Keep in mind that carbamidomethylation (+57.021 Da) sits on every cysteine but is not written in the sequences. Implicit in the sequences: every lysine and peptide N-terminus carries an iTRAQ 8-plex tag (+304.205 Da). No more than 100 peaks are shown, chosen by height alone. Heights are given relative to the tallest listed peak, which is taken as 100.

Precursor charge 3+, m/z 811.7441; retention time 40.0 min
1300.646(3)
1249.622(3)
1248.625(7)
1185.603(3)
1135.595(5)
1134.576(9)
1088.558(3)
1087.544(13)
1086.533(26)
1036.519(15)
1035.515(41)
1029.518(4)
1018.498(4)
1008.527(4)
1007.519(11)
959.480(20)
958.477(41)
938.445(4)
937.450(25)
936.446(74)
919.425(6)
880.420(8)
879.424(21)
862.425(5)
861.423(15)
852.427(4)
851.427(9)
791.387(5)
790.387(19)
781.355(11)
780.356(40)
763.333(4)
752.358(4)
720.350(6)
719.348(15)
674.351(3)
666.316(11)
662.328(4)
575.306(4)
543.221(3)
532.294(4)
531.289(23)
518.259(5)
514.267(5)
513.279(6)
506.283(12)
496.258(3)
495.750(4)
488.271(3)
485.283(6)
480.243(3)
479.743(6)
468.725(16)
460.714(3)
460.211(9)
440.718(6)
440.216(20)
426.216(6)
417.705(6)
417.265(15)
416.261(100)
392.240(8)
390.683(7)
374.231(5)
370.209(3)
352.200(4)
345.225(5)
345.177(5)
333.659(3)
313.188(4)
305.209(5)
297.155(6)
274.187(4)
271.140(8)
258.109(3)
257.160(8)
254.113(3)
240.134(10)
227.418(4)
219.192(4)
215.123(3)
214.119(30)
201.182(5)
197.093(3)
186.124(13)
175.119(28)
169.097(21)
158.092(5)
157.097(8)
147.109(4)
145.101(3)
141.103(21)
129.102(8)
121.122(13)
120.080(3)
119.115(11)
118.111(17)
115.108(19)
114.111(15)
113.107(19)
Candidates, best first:
  SNCNVGVVNVGAPAAGMN(+0.98)AAVR [confident]
Mods: deamidation on N18; Chemical formula: C93[13C]7H169N32[15N]O33S2; Precursor error: -4.2 ppm; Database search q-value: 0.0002; Measured neutral mass: 2432.210 Da
Annotated peaks:
416.261 → y4
936.446 → b6
958.477 → y10
1035.515 → b7
780.356 → b4
214.119 → NV internal
175.119 → y1
1086.533 → y12
937.450 → b6 isotope
531.289 → y5
879.424 → b5
169.097 → AP internal
141.103 → AP-CO internal
959.480 → y10 isotope
115.108 → tag reporter
113.107 → tag reporter
790.387 → y8
118.111 → tag reporter
1036.519 → b7 isotope
417.265 → y4 isotope
719.348 → y7
114.111 → tag reporter
861.423 → y9
1087.544 → y12 isotope
186.124 → NV-CO internal
121.122 → tag reporter
506.283 → b2
1007.519 → a7
119.115 → tag reporter
666.316 → b3
781.355 → b4 isotope
240.134 → APA internal
1134.576 → b8
257.160 → y2-NH3
392.240 → b1
271.140 → NVG internal
880.420 → b5 isotope
129.102 → VG-CO internal
157.097 → VG internal
1248.625 → b9
297.155 → GAPA internal
479.743 → y10^2
720.350 → y7 isotope
919.425 → b6-NH3
862.425 → y9 isotope
514.267 → y5-NH3
791.387 → y8 isotope
158.092 → y1-NH3
345.225 → y3
532.294 → y5 isotope
1029.518 → y11
763.333 → b4-NH3
938.445 → b6 2nd isotope
662.328 → y6
1008.527 → a7 isotope
1018.498 → b7-NH3
274.187 → y2
313.188 → VVN internal
215.123 → NV internal isotope
480.243 → y10^2 isotope
1249.622 → b9 isotope
370.209 → NVGV internal
258.109 → N(+0.98)AA internal
1185.603 → y13
543.221 → PAAGMN(+0.98) internal
488.271 → b2-H2O

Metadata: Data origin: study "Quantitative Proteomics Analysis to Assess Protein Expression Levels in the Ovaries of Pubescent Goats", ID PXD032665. Taxonomy: Capra hircus. The sample: strain: Anhui white goat; material: ovary; itraq mix: prepubertal and pubertal ovaries. Proteins were proteolysed with trypsin. MS instrument: Q Exactive HF.